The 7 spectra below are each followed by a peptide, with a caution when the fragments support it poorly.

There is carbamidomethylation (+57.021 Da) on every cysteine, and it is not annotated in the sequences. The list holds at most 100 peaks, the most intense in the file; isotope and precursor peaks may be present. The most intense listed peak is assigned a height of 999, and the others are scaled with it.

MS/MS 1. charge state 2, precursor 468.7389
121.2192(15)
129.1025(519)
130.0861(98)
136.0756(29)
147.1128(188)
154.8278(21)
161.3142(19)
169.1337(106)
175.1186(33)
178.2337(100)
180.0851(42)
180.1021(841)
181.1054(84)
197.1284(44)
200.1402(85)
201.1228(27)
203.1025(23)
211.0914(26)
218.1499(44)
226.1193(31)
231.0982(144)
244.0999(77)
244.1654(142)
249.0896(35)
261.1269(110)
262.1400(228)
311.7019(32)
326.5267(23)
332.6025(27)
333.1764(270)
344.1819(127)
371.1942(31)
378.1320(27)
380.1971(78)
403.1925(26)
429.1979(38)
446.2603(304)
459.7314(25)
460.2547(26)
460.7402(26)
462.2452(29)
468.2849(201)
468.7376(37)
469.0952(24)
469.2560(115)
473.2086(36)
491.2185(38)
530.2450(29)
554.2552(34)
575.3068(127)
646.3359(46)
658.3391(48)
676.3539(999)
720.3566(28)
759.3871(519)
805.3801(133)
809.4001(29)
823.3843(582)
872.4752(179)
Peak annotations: 147.11 = y1 +K | 262.14 = y2 +D | 333.18 = y3 +A | 446.26 = y4 +L | 575.31 = y5 +E | 676.35 = y6 +T | 823.38 = y7 +M(+15.99) | 261.13 = b2 +IM(+15.99) | 491.22 = b4 +TE | 129.10 = y1-H2O | 130.09 = y1-NH3 | 658.34 = y6-H2O | 759.39 = y7-CH4SO | 805.38 = y7-H2O | 403.19 = y7-H2O^2 | 197.13 = b2-CH4SO | 473.21 = b4-H2O | 459.73 = p-H2O^2 | 468.74 = p^2 | 203.10 = internal TE-CO | 231.10 = internal TE | 249.09 = internal M(+15.99)T | 344.18 = internal TEL | 378.13 = internal M(+15.99)TE | 429.20 = internal ELAD
Sequence: IM(+15.99)TELADK
Probability: 99%
Next best: none close
Elemental formula: C39H69N9O15S | Precursor mass error: -0.1 ppm | Intensity explained: 64% | Protein match: Nucleolar protein 9 (LOC113494430, A0A7E5VJV3) | Protein's organism: Trichoplusia ni | Neutral mass: 935.463 Da | Order taken from the database: none

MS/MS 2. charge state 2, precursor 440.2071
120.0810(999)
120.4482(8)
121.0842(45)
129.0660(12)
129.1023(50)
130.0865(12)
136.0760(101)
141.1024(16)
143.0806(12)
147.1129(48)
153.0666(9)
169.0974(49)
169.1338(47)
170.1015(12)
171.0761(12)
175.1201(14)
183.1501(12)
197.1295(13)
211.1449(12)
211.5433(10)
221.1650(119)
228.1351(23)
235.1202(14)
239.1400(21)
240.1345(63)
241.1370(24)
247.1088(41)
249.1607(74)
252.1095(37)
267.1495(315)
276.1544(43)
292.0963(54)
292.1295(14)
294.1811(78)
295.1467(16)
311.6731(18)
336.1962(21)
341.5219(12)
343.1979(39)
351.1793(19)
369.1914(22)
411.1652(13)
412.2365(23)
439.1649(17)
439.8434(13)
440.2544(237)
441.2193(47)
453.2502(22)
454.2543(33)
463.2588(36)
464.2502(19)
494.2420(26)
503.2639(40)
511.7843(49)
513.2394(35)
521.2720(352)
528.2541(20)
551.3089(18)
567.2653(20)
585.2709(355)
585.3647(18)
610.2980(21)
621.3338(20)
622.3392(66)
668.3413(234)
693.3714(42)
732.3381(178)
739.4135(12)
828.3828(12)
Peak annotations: 147.11 = y1 +K | 294.18 = y2 +F | 528.25 = y4 +SM(+15.99) | 585.27 = y5 +G | 732.34 = y6 +F | 295.15 = b2 +FF | 129.10 = y1-H2O | 130.09 = y1-NH3 | 464.25 = y4-CH4SO | 521.27 = y5-CH4SO | 567.27 = y5-H2O | 668.34 = y6-CH4SO | 267.15 = a2 | 292.10 = internal GSM(+15.99) | 292.13 = internal FGS | 439.16 = internal FGSM(+15.99) | 120.08 = F immonium | 121.08 = F immonium M+1
Sequence: FFGSM(+15.99)FK
Probability: 95%
Next best: none close
Elemental formula: C43H58N8O10S | Precursor mass error: -0.0 ppm | Intensity explained: 62% | Neutral mass: 878.400 Da | Order taken from the database: S4-M5

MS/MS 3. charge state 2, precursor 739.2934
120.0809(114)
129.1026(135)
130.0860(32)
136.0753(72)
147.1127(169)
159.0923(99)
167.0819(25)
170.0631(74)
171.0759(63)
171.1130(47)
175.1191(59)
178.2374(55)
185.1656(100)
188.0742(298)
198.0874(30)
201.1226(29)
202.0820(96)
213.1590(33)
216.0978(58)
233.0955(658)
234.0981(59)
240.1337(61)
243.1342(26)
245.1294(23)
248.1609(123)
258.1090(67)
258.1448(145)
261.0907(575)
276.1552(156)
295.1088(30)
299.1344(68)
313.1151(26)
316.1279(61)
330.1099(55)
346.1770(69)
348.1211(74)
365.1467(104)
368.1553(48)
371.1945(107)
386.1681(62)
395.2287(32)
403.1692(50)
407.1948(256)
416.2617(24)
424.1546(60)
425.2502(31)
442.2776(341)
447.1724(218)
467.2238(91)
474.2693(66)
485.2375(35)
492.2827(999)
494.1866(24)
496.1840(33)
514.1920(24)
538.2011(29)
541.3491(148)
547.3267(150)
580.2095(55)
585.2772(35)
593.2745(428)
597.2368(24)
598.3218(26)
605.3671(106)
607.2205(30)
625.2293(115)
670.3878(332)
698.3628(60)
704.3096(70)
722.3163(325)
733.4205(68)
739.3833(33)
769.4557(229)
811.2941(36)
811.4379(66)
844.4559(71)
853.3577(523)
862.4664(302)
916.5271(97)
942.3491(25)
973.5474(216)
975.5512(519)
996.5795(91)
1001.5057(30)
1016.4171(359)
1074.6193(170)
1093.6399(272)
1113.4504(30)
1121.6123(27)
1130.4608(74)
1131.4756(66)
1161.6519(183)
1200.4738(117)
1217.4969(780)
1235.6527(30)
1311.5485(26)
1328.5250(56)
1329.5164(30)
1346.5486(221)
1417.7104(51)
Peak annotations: 147.11 = y1 +K | 276.16 = y2 +E | 407.19 = y3 +M | 593.27 = y4 +W | 722.32 = y5 +E | 853.36 = y6 +M | 1016.42 = y7 +Y | 1130.46 = y8 +N | 1217.50 = y9 +S | 1346.55 = y10 +E | 261.09 = b2 +ME | 348.12 = b3 +S | 625.23 = b5 +NY | 129.10 = y1-H2O | 130.09 = y1-NH3 | 258.14 = y2-H2O | 704.31 = y5-H2O | 1200.47 = y9-NH3 | 1328.53 = y10-H2O | 330.11 = b3-H2O | 607.22 = b5-H2O | 233.10 = a2 | 597.24 = a5 | 202.08 = internal SN | 295.11 = internal YM | 316.13 = internal EW | 365.15 = internal SNY | 424.15 = internal YME | 447.17 = internal MEW | 494.19 = internal ESNY | 496.18 = internal SNYM | 136.08 = Y immonium | 159.09 = W immonium | 234.10 = a2 M+1
Sequence: MESNYMEWMEK
Probability: 99%
Next best: none close
Elemental formula: C63H92N14O21S3 | Precursor mass error: -0.1 ppm | Intensity explained: 47% | Neutral mass: 1476.572 Da | Order taken from the database: none

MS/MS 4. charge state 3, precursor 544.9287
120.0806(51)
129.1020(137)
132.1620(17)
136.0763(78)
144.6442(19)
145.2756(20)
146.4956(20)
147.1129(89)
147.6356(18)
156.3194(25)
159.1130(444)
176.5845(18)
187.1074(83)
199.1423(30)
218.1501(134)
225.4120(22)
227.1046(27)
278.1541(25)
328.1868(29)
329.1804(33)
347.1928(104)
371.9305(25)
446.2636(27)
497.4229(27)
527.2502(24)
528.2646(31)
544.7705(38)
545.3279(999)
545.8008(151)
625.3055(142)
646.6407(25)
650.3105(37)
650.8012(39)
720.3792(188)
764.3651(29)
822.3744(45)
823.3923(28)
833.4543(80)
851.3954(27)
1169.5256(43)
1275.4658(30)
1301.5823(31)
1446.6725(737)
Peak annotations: 147.11 = y1 +K | 278.15 = y2 +M | 625.31 = y5 +PSY | 851.40 = y7 +PE | 650.31 = y10^2 +ERY | 1446.67 = y11 +F | 187.11 = b2 +SV | 129.10 = y1-H2O | 764.37 = b6-H2O | 159.11 = a2 | 227.10 = internal PE | 120.08 = F immonium | 136.08 = Y immonium
Sequence: SVFERYPEPSYMK
Probability: 98%
Next best: none close
Elemental formula: C75H109N17O22S | Precursor mass error: -0.7 ppm | Intensity explained: 45% | Protein match: Uncharacterized protein LOC113496197 (LOC113496197, A0A7E5VS14) | Protein's organism: Trichoplusia ni | Neutral mass: 1631.764 Da | Order taken from the database: S1-V2, E4-Y6, P7-E8, P9-Y11

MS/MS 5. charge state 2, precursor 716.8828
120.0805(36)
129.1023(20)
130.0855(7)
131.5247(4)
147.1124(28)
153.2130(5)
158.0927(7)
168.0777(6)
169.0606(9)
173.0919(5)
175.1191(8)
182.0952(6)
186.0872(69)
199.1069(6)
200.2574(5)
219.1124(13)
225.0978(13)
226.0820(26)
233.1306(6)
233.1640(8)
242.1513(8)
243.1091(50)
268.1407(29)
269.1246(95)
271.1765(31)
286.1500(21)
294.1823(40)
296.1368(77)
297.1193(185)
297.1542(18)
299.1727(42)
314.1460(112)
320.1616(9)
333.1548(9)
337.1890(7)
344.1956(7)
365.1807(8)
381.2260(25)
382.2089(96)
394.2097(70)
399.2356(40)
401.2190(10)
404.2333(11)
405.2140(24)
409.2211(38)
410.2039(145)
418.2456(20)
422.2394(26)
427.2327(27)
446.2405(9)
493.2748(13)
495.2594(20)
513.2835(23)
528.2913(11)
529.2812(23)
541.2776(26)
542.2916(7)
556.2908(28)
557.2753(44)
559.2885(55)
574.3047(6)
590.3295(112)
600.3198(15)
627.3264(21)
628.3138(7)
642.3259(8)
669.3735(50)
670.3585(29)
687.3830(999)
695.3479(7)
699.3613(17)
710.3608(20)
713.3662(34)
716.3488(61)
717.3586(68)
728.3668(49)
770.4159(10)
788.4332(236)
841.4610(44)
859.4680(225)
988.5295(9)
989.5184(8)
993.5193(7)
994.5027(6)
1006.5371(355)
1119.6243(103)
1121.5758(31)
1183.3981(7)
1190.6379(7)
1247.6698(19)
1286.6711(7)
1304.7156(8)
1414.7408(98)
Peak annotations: 147.11 = y1 +K | 294.18 = y2 +F | 422.24 = y3 +Q | 493.27 = y4 +A | 590.33 = y5 +P | 687.38 = y6 +P | 788.43 = y7 +T | 859.47 = y8 +A | 1006.54 = y9 +F | 1119.62 = y10 +L | 1247.67 = y12 +GA | 1304.72 = y13 +G | 186.09 = b2 +QG | 243.11 = b3 +G | 314.15 = b4 +A | 427.23 = b5 +L | 574.30 = b6 +F | 129.10 = y1-H2O | 130.09 = y1-NH3 | 405.21 = y3-NH3 | 670.36 = y6-NH3 | 770.42 = y7-H2O | 841.46 = y8-H2O | 988.53 = y9-H2O | 989.52 = y9-NH3 | 495.26 = y9-NH3^2 | 168.08 = b2-H2O | 169.06 = b2-NH3 | 225.10 = b3-H2O | 226.08 = b3-NH3 | 296.14 = b4-H2O | 297.12 = b4-NH3 | 409.22 = b5-H2O | 410.20 = b5-NH3 | 556.29 = b6-H2O | 557.28 = b6-NH3 | 627.33 = b7-H2O | 628.31 = b7-NH3 | 728.37 = b8-H2O | 993.52 = b11-H2O | 994.50 = b11-NH3 | 1121.58 = b12-H2O | 158.09 = a2 | 286.15 = a4 | 399.24 = a5 | 173.09 = internal AT | 199.11 = internal TP | 219.11 = internal FA | 242.15 = internal GAL | 297.15 = internal PAQ | 299.17 = internal GGAL | 320.16 = internal FAT | 394.21 = internal PPAQ | 541.28 = internal PPAQF | 120.08 = F immonium
Sequence: QGGALFATPPAQFK
Probability: 99%
Next best: none close
Elemental formula: C67H101N17O18 | Precursor mass error: -0.0 ppm | Intensity explained: 80% | Protein match: Calcium load-activated calcium channel (LOC113501369, A0A7E5WC48) | Protein's organism: Trichoplusia ni | Neutral mass: 1431.751 Da | Order taken from the database: none

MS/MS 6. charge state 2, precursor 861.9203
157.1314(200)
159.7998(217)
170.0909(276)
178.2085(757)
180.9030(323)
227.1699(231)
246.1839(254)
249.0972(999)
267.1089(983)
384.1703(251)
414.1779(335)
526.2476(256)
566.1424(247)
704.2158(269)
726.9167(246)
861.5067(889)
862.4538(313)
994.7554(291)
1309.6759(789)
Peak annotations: 246.18 = y2 +VK | 1309.68 = y12 | 267.11 = b2 +EH | 414.18 = b3 +F | 249.10 = b2-H2O
Sequence: EHFSAYGEIESINVK
Probability: 60%
Next best: none close
Neutral mass: 1721.826 Da

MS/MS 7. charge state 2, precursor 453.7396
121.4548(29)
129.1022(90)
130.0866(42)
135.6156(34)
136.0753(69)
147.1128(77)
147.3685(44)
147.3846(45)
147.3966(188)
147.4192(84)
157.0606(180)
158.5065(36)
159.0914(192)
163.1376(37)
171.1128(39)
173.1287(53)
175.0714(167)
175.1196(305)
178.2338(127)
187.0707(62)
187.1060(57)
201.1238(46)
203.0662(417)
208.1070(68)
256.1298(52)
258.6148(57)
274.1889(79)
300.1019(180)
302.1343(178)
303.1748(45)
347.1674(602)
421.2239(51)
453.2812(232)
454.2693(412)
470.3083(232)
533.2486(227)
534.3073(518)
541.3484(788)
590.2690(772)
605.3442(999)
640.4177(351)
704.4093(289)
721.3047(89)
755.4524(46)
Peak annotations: 175.12 = y1 +R | 274.19 = y2 +V | 421.22 = y3 +M(+15.99) | 534.31 = y4 +L | 605.34 = y5 +A | 303.17 = y5^2 | 704.41 = y6 +V | 203.07 = b2 +SD | 302.13 = b3 +V | 470.31 = y4-CH4SO | 541.35 = y5-CH4SO | 640.42 = y6-CH4SO | 175.07 = a2
Sequence: SDVALM(+15.99)VR
Probability: 99%
Next best: none close
Elemental formula: C37H67N11O13S | Precursor mass error: +0.7 ppm | Intensity explained: 51% | Neutral mass: 905.465 Da | Order taken from the database: S1-D2

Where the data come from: The study's record names Spodoptera frugiperda and Trichoplusia ni. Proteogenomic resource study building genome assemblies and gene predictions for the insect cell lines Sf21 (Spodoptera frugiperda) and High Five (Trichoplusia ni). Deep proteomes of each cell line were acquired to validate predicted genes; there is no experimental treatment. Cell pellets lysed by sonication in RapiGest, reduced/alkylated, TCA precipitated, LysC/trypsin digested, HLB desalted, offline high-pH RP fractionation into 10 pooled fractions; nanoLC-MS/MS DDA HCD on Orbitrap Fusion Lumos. Proteolysis was carried out with trypsin. Multiply charged fragments may be listed at their singly charged m/z, since the data were charge-deconvoluted.